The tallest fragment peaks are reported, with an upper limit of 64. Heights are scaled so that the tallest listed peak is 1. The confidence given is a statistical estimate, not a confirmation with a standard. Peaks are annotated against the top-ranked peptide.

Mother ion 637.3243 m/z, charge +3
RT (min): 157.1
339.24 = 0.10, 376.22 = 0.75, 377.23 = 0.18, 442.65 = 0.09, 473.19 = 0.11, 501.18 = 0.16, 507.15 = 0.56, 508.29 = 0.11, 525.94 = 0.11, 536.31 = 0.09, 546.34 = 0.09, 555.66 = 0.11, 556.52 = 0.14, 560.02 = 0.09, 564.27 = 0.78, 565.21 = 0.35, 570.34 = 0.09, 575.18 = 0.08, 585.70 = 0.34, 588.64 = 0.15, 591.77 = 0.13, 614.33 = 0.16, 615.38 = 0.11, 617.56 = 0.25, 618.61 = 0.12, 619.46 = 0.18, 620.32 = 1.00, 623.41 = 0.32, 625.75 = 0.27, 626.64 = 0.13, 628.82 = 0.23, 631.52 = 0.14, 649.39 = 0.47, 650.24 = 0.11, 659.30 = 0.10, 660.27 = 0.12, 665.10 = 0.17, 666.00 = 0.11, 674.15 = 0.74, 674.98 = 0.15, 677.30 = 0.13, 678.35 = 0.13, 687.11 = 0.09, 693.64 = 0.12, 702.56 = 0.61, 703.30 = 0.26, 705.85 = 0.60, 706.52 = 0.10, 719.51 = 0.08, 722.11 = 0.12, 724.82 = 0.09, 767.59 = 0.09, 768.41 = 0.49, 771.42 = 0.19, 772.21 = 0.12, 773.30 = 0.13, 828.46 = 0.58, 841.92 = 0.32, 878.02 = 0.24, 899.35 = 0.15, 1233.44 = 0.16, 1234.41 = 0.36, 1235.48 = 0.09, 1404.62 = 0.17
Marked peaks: 339.24 (y4++); 376.22 (y1+); 377.23 (y1+ iso1); 473.19 (b4+); 507.15 (y2+); 508.29 (y2+ iso1); 546.34 (y3-H2O+); 564.27 (y3+); 565.21 (y3+ iso1); 617.56 (b11++ or y9-H2O++); 631.52 (p-H2O+++); 659.30 (b6+); 660.27 (y4-NH3+); 674.15 (b12++); 677.30 (y4+); 702.56 (b13++); 719.51 (y11++); 841.92 (y13++); 1233.44 (b11+)
Proposed peptide: EVPFADLSNMEIGMK[TMT6plex] (0.99)
Modified residues: a TMT 6/10/11-plex tag on K15; Mass error: -0.9 ppm; Explained intensity: 38%; Bonds covered: 7 of 14; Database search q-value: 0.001; Protein: Scaffold protein ILK (ILK, Q13418); Organism: Homo sapiens; Observed mass: 1908.951 Da; Order not shown by the fragments: E1-V2, P3-F4, A5-D6, L7-E11

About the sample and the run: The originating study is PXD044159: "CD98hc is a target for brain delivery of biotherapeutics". Taxonomy: Homo sapiens. The sample was digested using trypsin. These are CID spectra acquired on Orbitrap Fusion. Expect fragment mass errors of up to 0.5 m/z.